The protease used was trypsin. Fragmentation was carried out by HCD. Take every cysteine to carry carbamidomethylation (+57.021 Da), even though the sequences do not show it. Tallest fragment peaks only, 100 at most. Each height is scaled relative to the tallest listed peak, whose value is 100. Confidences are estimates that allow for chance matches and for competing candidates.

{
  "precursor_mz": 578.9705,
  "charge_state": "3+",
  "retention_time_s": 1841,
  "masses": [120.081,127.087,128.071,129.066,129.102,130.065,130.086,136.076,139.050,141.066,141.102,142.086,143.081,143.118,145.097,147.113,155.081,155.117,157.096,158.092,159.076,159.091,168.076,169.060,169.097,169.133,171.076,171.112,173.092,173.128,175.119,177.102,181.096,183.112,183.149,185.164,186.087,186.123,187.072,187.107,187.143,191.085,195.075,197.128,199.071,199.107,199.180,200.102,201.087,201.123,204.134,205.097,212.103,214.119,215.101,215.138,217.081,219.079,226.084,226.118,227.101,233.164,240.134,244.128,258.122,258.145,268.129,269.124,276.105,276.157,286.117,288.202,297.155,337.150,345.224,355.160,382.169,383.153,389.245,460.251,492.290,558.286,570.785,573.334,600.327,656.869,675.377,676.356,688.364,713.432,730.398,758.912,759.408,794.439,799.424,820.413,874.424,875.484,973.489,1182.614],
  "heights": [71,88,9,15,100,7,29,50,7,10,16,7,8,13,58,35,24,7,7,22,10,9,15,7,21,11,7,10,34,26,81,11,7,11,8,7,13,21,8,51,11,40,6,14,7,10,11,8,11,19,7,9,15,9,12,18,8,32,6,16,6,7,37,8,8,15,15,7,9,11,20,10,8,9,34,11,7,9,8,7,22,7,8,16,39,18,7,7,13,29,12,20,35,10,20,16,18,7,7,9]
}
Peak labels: imm. F = 120.081 | y1-NH3+ = 158.092 | y1+ = 175.119 | y3-H2O++ = 186.123 | a2+ = 191.085 | b2+ = 219.079 | b3+ = 276.105 | y2+ = 288.202 | y3+ = 389.245 | y8++ = 492.290 | y10++ = 600.327 | y11++ = 656.869 | y6+ = 713.432 | y12++ = 730.398 | y13++ = 758.912 | y13++ isotope = 759.408 | y10-NH3+ = 1182.614
Match: MSGFLSENRPVQTLR (75%); or M[+15.9949]AGFLSENRPVQTLR (15%)
Different peptides fit this precursor.